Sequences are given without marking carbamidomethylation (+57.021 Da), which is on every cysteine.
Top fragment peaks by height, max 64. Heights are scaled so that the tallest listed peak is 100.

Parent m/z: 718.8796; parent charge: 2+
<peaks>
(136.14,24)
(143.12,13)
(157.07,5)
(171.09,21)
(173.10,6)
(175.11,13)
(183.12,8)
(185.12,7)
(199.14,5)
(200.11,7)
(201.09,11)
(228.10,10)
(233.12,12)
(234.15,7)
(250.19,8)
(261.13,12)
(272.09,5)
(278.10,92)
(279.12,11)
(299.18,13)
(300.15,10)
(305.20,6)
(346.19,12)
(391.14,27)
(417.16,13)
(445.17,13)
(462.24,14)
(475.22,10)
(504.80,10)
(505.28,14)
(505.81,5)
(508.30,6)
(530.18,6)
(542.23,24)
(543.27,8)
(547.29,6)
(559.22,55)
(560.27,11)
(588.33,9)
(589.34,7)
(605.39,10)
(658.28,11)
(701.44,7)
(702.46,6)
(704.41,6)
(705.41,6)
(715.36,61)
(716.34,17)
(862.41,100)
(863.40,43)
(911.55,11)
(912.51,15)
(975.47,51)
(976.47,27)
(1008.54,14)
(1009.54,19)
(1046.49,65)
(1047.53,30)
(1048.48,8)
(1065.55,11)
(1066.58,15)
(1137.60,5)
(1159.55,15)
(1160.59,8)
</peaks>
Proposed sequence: YNIAIFGVPTGER
Probability correct: 99%
Formula: C66H101N17O19 | Mass error: -0.9 ppm | Source protein: FCP1 homology domain-containing protein (Tery_3107, Q10ZT4) | Organism: Trichodesmium erythraeum | Observed mass: 1435.745 Da | Order taken from the database: Y1-N2, P9-E12
Assignments: 175.11 is y1; 559.22 is y5; 658.28 is y6; 715.36 is y7; 862.41 is y8; 975.47 is y9; 1046.49 is y10; 1159.55 is y11; 278.10 is b2; 391.14 is b3; 157.07 is y1-H2O; 542.23 is y5-NH3; 261.13 is b2-NH3; 704.41 is b6-H2O; 250.19 is a2; 547.29 is a5; 445.17 is b4-NH3 or y4-NH3; 462.24 is y4 or b4; 543.27 is y5-NH3 iso1; 560.27 is y5 iso1; 716.34 is y7 iso1; 863.40 is y8 iso1; 976.47 is y9 iso1; 1047.53 is y10 iso1; 1160.59 is y11 iso1

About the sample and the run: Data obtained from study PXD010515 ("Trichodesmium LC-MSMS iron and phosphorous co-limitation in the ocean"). The sample was sourced from Trichodesmium erythraeum IMS101. Proteins were cut into peptides with trypsin. Data acquired on Orbitrap Fusion. Expect fragment mass errors of up to 0.5 m/z.